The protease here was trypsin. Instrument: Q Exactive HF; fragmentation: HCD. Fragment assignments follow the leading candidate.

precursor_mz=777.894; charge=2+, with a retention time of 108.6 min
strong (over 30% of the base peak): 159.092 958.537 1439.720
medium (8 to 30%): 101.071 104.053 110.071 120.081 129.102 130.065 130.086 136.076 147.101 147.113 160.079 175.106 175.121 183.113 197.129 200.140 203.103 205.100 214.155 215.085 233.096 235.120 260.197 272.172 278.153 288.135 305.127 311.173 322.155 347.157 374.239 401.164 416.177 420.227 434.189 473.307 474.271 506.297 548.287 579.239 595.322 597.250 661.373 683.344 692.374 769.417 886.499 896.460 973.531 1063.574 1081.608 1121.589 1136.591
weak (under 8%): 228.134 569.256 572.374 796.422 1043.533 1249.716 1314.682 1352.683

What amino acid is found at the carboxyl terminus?
That is lysine (K).

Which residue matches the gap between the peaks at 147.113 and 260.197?
The gap equals 113.084 and corresponds to leucine or isoleucine (L/I), which has a residue mass of 113.084.

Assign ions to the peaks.
mz,ion
147.113,y1 +K
260.197,y2 +L
374.239,y3 +N
473.307,y4 +V
572.374,y5 +V
886.499,y8 +GQE
973.531,y9 +S
1136.591,y10 +Y
233.096,b2 +MT
129.102,y1-H2O
130.086,y1-NH3
215.085,b2-H2O
401.164,b3-H2O
205.100,a2
101.071,immonium Q
104.053,immonium M
136.076,immonium Y
159.092,immonium W

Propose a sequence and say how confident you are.
MTWYSGQEVVNLK (confidence 0.90)

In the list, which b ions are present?
b2.

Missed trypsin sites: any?
Missed cleavages: none.